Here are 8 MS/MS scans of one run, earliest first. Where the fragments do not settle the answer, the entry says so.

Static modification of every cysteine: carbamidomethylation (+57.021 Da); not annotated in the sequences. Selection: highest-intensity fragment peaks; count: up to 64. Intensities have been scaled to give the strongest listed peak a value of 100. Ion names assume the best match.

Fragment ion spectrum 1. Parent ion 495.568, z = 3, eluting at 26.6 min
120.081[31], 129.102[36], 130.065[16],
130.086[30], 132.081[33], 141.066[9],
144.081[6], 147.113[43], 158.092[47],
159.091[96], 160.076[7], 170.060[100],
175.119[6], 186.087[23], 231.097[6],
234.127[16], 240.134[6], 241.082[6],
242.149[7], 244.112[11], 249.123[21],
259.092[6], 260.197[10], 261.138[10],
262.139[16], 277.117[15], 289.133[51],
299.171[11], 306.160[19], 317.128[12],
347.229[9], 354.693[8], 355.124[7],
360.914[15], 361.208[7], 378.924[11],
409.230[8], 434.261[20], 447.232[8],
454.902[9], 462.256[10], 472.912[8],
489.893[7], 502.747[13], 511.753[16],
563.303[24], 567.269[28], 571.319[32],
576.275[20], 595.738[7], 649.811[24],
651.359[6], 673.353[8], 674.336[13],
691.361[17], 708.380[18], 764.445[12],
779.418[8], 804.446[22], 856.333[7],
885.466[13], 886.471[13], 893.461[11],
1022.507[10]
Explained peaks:
- 147.11: y1 +K
- 260.20: y2 +I
- 347.23: y3 +S
- 434.26: y4 +S
- 571.32: y5 +H
- 708.38: y6 +H
- 354.69: y6^2
- 779.42: y7 +A
- 893.46: y8 +N
- 447.23: y8^2
- 1022.51: y9 +E
- 511.75: y9^2
- 576.28: y10^2 +E
- 649.81: y11^2 +F
- 129.10: y1-H2O
- 130.09: y1-NH3
- 502.75: y9-H2O^2
- 567.27: y10-H2O^2
- 306.16: a2
- 489.89: parent-NH3^3
- 158.09: int NA-CO
- 186.09: int NA
- 231.10: int EE-CO
- 241.08: int EE-H2O
- 249.12: int FE-CO
- 259.09: int EE
- 277.12: int FE
- 120.08: immonium F
- 159.09: immonium W
Best hit: WFEENAHHSSIK - 99%
Mods: none; Formula: C67H93N19O20; Matched intensity: 54%; Backbone bonds with an ion: 11 of 11; Observed mass: 1483.682 Da; Order not shown by the fragments: none

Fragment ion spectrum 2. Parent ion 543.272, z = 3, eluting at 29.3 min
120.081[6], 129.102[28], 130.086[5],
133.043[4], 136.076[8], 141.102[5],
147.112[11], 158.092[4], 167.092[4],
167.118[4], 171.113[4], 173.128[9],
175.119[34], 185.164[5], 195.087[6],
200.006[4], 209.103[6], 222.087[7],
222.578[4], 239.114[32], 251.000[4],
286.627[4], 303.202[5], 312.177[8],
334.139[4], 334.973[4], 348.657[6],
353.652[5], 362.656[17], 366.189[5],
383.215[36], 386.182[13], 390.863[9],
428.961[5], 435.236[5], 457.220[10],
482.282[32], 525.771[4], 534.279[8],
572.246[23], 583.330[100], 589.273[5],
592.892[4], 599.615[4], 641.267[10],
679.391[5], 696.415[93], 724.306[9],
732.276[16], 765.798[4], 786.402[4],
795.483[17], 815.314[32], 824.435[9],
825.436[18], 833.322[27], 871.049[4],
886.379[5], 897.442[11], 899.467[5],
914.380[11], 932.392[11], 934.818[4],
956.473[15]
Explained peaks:
- 175.12: y1 +R
- 312.18: y2 +H
- 383.22: y3 +A
- 482.28: y4 +V
- 583.33: y5 +T
- 696.42: y6 +I
- 795.48: y7 +V
- 239.11: b2 +TH
- 386.18: b3 +F
- 457.22: b4 +A
- 572.25: b5 +D
- 286.63: b5^2
- 732.28: b6 +C
- 833.32: b7 +T
- 932.39: b8 +V
- 158.09: y1-NH3
- 366.19: y3-NH3
- 679.39: y6-NH3
- 815.31: b7-H2O
- 914.38: b8-H2O
- 171.11: int VA
- 209.10: int AH
- 334.14: int FAD
- 120.08: immonium F
- 133.04: immonium C(cam)
Best hit: THFADCTVITVAHR - 99%
Mods: only the fixed ones; Formula: C70H110N22O21S; Matched intensity: 65%; Backbone bonds with an ion: 12 of 13; Observed mass: 1626.794 Da; Order not shown by the fragments: T1-H2

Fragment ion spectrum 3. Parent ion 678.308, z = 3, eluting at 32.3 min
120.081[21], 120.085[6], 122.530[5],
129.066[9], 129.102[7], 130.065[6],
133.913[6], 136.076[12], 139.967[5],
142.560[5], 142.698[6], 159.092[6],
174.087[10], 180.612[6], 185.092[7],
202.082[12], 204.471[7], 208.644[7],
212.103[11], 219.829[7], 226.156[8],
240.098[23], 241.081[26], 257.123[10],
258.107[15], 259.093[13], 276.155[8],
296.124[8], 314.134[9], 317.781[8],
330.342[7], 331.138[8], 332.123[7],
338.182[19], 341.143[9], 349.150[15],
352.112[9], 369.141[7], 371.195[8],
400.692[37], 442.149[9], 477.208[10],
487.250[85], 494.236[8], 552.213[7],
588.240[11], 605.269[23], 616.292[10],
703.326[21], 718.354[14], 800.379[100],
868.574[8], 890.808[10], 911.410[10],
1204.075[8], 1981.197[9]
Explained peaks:
- 276.16: y2 +EK
- 487.25: y4 +PN
- 616.29: y5 +E
- 703.33: y6 +S
- 800.38: y7 +P
- 400.69: y7^2
- 202.08: b2 +NS
- 349.15: b3 +F
- 477.21: b4 +Q
- 605.27: b5 +Q
- 718.35: b6 +L
- 129.10: y1-H2O
- 911.41: y8-H2O
- 331.14: b3-H2O
- 332.12: b3-NH3
- 588.24: b5-NH3
- 174.09: a2
- 185.09: int PS
- 212.10: int PN
- 240.10: int EQ-H2O
- 241.08: int EE-H2O
- 257.12: int QQ
- 258.11: int EQ
- 259.09: int EE
- 296.12: int EPS-H2O
- 314.13: int EPS
- 341.14: int EPN
- 371.20: int QLE
- 120.08: immonium F
Best hit: NSFQQLEQEEPSEPNEK - 99%
Mods: none; Formula: C85H129N23O35; Matched intensity: 73%; Backbone bonds with an ion: 10 of 16; Observed mass: 2031.902 Da; Order not shown by the fragments: N1-S2, E7-E10, P14-N15, E16-K17

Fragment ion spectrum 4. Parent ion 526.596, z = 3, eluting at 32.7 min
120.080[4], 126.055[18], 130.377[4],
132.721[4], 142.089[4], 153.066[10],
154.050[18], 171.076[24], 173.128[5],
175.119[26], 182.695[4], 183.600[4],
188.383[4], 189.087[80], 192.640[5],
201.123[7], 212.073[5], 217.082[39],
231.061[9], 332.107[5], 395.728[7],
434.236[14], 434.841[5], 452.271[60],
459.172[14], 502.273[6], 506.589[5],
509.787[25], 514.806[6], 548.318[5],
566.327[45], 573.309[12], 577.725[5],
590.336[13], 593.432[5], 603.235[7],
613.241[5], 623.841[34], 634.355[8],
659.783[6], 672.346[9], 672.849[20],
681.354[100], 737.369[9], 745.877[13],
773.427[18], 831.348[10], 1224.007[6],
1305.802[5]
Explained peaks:
- 175.12: y1 +R
- 590.34: y5
- 395.73: y7^2 +SI
- 452.27: y8^2 +L
- 509.79: y9^2 +D
- 566.33: y10^2 +L
- 623.84: y11^2 +D
- 681.35: y12^2 +D
- 745.88: y13^2 +E
- 217.08: b2 +SE
- 332.11: b3 +D
- 502.27: y4-NH3
- 573.31: y5-NH3
- 773.43: y7-NH3
- 672.35: y12-H2O^2
- 189.09: a2
- 173.13: int LS-CO
- 201.12: int LS
- 231.06: int DD
- 459.17: int DDLD
Best hit: SEDDLDLSIASTRR - 75%; alternatively SEDDLDLSLASTRR - 25%
Observed mass: 1576.766 Da

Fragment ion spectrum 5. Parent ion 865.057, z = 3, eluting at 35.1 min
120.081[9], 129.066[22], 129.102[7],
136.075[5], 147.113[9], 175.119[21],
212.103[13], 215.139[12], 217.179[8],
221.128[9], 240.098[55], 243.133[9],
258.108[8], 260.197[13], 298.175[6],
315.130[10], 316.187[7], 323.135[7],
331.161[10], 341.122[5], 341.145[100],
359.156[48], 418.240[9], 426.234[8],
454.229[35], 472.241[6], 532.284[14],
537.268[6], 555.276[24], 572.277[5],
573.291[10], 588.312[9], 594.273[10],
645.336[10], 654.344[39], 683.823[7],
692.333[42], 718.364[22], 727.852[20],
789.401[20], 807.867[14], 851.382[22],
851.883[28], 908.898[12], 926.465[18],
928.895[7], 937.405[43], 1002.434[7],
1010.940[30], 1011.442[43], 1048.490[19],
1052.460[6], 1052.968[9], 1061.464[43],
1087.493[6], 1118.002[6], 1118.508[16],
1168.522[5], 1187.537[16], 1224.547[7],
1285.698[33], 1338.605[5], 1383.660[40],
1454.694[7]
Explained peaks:
- 175.12: y1 +R
- 418.24: y3 +KD
- 532.28: y4 +N
- 718.36: y5 +W
- 789.40: y6 +A
- 926.47: y7 +H
- 1187.54: y9 +TC
- 594.27: y9^2
- 1383.66: y11 +PV
- 692.33: y11^2
- 1454.69: y12 +A
- 727.85: y12^2
- 807.87: y13^2 +C
- 851.38: y14^2 +S
- 908.90: y15^2 +D
- 937.41: y16^2 +G
- 1010.94: y17^2 +F
- 1061.46: y18^2 +T
- 1118.00: y19^2 +L
- 1168.52: y20^2 +T
- 258.11: b2 +(ac)-SQ
- 359.16: b3 +T
- 472.24: b4 +L
- 573.29: b5 +T
- 683.82: y11-NH3^2
- 928.90: y16-NH3^2
- 1002.43: y17-NH3^2
- 1052.46: y18-H2O^2
- 240.10: b2-H2O
- 341.15: b3-H2O
- 454.23: b4-H2O
- 555.28: b5-H2O
- 331.16: a3
- 215.14: int TL
- 298.18: int PVT
- 316.19: int TLT
- 120.08: immonium F
- 851.88: y14^2 isotope
- 1011.44: y17^2 isotope
- 1052.97: y18-H2O^2 isotope
Best hit: (ac)-SQTLTFGDSCAPVTCHAWNKDR - 99%
Mods: acetylation on the N-terminus; Formula: C109H165N33O37S2; Matched intensity: 75%; Backbone bonds with an ion: 17 of 21; Observed mass: 2592.149 Da; Order not shown by the fragments: S1-Q2, P12-V13, T14-C15, K20-D21

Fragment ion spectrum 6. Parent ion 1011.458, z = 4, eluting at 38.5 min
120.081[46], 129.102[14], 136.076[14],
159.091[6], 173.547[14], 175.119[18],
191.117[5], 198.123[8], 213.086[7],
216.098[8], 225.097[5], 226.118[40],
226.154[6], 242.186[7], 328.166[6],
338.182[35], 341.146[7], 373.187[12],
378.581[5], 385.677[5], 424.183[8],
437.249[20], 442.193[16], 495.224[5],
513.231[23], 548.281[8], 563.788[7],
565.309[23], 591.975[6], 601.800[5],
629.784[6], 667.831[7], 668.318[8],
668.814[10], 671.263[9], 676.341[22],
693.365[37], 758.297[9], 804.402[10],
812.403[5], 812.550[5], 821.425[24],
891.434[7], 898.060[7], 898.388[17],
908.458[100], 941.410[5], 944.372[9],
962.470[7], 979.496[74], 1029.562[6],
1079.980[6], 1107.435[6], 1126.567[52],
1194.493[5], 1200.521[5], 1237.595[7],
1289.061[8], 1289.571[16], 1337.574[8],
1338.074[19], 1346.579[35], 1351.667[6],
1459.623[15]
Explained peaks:
- 175.12: y1 +R
- 338.18: y2 +Y
- 437.25: y3 +V
- 565.31: y4 +Q
- 693.37: y5 +Q
- 821.43: y6 +Q
- 908.46: y7 +S
- 979.50: y8 +A
- 1126.57: y9 +F
- 563.79: y9^2
- 1351.67: y11 +PQ
- 676.34: y11^2
- 442.19: b4
- 513.23: b5 +A
- 668.32: b12^2
- 1079.98: b18^2
- 1289.06: b22^2
- 1346.58: b23^2 +D
- 898.06: b23^3
- 548.28: y4-NH3
- 804.40: y6-NH3
- 891.43: y7-NH3
- 962.47: y8-NH3
- 1237.60: y10-NH3
- 667.83: y11-NH3^2
- 424.18: b4-H2O
- 213.09: b4-NH3^2
- 495.22: b5-H2O
- 601.80: b11-H2O^2
- 1337.57: b23-H2O^2
- 1338.07: b23-NH3^2
- 198.12: int PQ-CO
- 216.10: int SQ
- 225.10: int SH
- 226.12: int PQ
- 226.15: int PK
- 341.15: int DPQ
- 373.19: int PQF
- 120.08: immonium F
- 136.08: immonium Y
- 159.09: immonium W
- 668.81: b12^2 isotope
- 898.39: b23^3 isotope
- 1289.57: b22^2 isotope
Best hit: (pyro)-QSKDAPKSFTFDYSYWSHTSTEDPQFASQQQVYR - 90%
Mods: cyclisation to pyroglutamate on the N-terminus; Formula: C182H252N46O60; Matched intensity: 84%; Backbone bonds with an ion: 15 of 33; Protein match: Kinesin-like protein KIF1C (KIF1C, O43896); Observed mass: 4041.803 Da; Order not shown by the fragments: Q1-D4, P6-D12, Y13-H18, T19-E22, P24-Q25

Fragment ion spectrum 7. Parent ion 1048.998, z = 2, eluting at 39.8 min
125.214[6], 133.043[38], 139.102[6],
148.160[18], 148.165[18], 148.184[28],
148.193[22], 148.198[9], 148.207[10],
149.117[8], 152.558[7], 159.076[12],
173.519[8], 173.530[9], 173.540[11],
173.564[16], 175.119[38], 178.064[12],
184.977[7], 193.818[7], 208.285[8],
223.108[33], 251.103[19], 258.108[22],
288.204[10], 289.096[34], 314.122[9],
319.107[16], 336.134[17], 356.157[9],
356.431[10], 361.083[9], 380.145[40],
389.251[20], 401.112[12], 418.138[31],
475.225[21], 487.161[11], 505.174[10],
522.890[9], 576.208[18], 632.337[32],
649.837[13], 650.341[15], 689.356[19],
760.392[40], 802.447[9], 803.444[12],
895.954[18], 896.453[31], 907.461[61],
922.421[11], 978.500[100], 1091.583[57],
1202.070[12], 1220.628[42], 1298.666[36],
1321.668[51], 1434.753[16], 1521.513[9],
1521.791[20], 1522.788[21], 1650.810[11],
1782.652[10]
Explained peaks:
- 175.12: y1 +R
- 288.20: y2 +L
- 389.25: y3 +T
- 632.34: y5 +NE
- 760.39: y6 +Q
- 907.46: y7 +F
- 978.50: y8 +A
- 1091.58: y9 +L
- 1220.63: y10 +E
- 1321.67: y11 +T
- 1434.75: y12 +L
- 1521.79: y13 +S
- 159.08: b2 +SA
- 319.11: b3 +C
- 576.21: b5 +QE
- 258.11: int QE
- 289.10: int CQ
- 418.14: int CQE
- 505.17: int CQES
- 133.04: immonium C(cam)
- 1522.79: y13 isotope
Best hit: SACQESLTELAFQNETLR - 99%
Mods: only the fixed ones; Formula: C87H141N25O33S; Matched intensity: 53%; Backbone bonds with an ion: 14 of 17; Observed mass: 2095.981 Da; Order not shown by the fragments: S1-A2, Q4-E5, N14-E15

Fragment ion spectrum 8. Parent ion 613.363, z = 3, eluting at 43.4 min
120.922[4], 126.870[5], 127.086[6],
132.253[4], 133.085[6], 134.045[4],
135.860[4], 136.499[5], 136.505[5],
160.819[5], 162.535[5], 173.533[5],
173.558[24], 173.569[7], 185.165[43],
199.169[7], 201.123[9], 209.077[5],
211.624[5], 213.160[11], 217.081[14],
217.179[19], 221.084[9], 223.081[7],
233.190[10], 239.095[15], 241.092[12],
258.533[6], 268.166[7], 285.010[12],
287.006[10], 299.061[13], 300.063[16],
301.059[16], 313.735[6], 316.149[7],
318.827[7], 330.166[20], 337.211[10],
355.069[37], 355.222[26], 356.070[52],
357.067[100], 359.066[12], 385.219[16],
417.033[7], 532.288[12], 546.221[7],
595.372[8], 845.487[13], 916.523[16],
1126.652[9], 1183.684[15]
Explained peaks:
- 385.22: y3 +HTK
- 532.29: y4 +F
- 845.49: y7 +TLV
- 916.52: y8 +A
- 1126.65: y10 +PL
- 1183.68: y11 +G
- 213.16: b2 +LV
- 185.17: a2
Best hit: LVTDLLGPLATLVFHTK - 90%
Mods: none; Formula: C87H144N20O23; Matched intensity: 19%; Backbone bonds with an ion: 7 of 16; Observed mass: 1837.067 Da; Order not shown by the fragments: L1-V2, T3-L6, P8-L9, T11-V13, H15-K17

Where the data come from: Proteins were proteolysed with trypsin. Spectrometer: Orbitrap Fusion.